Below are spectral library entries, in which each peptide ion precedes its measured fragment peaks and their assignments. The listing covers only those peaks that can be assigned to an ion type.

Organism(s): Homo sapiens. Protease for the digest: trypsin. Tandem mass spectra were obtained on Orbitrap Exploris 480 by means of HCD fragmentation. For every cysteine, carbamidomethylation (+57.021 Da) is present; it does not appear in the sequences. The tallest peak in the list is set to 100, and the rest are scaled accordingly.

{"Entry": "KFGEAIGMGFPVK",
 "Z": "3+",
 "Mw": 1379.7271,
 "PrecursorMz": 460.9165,
 "mz": [120.080, 129.102, 130.086, 147.112, 157.133, 161.074, 169.133, 177.102, 185.128, 189.069, 197.128, 205.097, 246.091, 258.110, 259.147, 276.175, 343.233, 405.176, 505.275, 515.262, 533.267, 547.324, 646.362, 678.369, 703.374, 735.382],
 "I": [71, 49, 20, 51, 13, 18, 25, 8, 11, 11, 19, 9, 14, 10, 16, 21, 100, 15, 18, 12, 71, 48, 8, 14, 18, 58],
 "ann": ["imm. F", "y1-18", "y1-17", "y1", "int. AI-28", "int. GM-28", "int. PV-28", "int. FG-28", "int. AI", "int. GM", "int. PV", "int. FG", "int. GMG", "int. GEA", "b2-17", "b2", "y3", "int. FGEA", "a5", "b5-18", "b5", "y5", "b6", "y6", "b7", "y7"]}
Confidence: 0.99